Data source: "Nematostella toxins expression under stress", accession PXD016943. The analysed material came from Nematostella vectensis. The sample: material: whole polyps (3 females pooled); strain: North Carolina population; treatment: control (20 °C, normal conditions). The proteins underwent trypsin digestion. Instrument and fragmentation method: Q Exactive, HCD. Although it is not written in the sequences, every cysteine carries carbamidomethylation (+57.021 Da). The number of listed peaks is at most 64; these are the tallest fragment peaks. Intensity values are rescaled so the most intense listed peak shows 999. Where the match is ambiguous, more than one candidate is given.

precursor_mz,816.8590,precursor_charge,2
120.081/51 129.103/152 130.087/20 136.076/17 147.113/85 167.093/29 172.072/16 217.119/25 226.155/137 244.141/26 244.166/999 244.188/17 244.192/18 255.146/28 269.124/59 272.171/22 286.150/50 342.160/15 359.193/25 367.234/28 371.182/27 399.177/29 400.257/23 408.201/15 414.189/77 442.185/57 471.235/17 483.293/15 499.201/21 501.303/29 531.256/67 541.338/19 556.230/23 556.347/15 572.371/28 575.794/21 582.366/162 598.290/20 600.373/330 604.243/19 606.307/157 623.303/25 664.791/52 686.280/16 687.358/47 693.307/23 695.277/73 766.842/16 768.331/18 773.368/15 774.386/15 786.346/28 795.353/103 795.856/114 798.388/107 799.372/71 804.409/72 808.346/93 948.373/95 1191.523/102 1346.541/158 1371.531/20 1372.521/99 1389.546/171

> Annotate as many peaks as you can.
147.113 y1 +K
244.166 y2 +P
359.193 y3 +D
623.303 y5 +TY
1191.523 y11
664.791 y12++ +H
693.307 y13++ +G
766.842 y14++ +F
442.185 b4
499.201 b5 +G
556.230 b6 +G
1389.546 b13
695.277 b13++
129.103 y1-H2O
130.087 y1-NH3
226.155 y2-H2O
342.160 y3-NH3
1371.531 b13-H2O
686.280 b13-H2O++
414.189 a4
808.346 prec-NH3++
399.177 internal FGHG
120.081 F immonium
136.076 Y immonium

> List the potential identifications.
[+43.0058]-GFGHGGTESHTYDPK (confidence 85%)

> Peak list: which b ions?
b4, b5, b6 and b13.

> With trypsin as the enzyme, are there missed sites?
It has none.